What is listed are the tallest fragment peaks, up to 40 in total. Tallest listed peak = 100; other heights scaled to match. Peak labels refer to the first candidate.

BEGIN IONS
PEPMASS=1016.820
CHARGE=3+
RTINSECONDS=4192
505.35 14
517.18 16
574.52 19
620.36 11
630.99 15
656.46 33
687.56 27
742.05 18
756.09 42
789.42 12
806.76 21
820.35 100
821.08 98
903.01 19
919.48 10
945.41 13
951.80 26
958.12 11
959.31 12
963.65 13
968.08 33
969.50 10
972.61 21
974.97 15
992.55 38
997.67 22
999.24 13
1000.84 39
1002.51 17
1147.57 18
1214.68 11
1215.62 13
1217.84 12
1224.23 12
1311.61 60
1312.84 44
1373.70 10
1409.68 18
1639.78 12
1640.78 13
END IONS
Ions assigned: 505.35: y2, 517.18: b3 or b8^2, 574.52: b9^2, 620.36: y3, 630.99: b10^2, 656.46: y10-98^2, 687.56: b11^2, 756.09: b12^2, 789.42: y12-98^2, 820.35: b13^2, 951.80: y14^2, 974.97: b16^2, 1002.51: y7-98, 1147.57: b9, 1214.68: y9-98, 1215.62: y8, 1311.61: y10-98, 1373.70: b11, 1409.68: y10, 1639.78: b13, 1640.78: b13+i
Potential peptides:
#1 [+229.1629]-TGEPSPPHDILHEPPDVVS[+79.9663]DDEK[+229.1629] - 99%
Modifications: a TMT 6/10/11-plex tag on the N-terminus, phosphorylation on S19 and a TMT 6/10/11-plex tag on K23
Molecular formula: C124[13C]8H205N30[15N]2O48P
From protein: RalA-binding protein 1 (RALBP1, Q15311)
Species: Homo sapiens
Order taken from the database: T1-D9, V17-D20, E22-K23

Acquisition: The sample material stems from Homo sapiens. Sample details: strain: HEK293T; material: cells; extract: phosphopeptide enrichment (Fe-NTA); fraction: 4. The enzyme used for digestion was trypsin. These are CID spectra acquired on Orbitrap Fusion Lumos. MS2 resolution: low (0.5 m/z tolerance).